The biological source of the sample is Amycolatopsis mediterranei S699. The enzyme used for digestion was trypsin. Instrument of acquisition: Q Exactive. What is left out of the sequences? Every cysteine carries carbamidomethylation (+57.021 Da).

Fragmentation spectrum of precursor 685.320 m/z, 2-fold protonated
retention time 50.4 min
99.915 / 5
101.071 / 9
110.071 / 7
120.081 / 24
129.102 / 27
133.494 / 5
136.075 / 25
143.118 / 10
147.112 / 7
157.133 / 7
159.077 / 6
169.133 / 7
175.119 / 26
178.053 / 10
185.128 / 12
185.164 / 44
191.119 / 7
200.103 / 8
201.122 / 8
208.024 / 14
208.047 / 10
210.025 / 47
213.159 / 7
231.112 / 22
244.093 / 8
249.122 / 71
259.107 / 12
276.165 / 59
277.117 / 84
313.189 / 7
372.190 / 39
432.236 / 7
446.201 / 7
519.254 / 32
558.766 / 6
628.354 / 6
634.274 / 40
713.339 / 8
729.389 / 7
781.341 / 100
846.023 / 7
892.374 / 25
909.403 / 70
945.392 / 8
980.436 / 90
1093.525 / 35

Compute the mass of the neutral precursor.
Neutral mass = 2 × (m/z − 1.00728) = 1368.625 Da.

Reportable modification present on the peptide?
No modifications to list.

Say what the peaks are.
ion	m/z
imm(Q)	101.071
imm(F)	120.081
internal LA-CO	157.133
y1	175.119
internal LA	185.128
internal AQ	200.103
internal DQ	244.093
a2	249.122
b2-H2O	259.107
y2	276.165
b2	277.117
b3-H2O	372.190
y7-H2O^2+	446.201
y4	519.254
y5	634.274
y6	781.341
y7-NH3	892.374
y7	909.403
y8	980.436
y9	1093.525

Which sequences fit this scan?
EFLAQFDQDTR, very high, 99%

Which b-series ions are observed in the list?
b2.

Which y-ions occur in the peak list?
y1, y2, y4, y5, y6, y7, y8 and y9.

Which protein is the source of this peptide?
Ribonuclease VapC (vapC, A0A9R0P5G1), residues 65 to 75.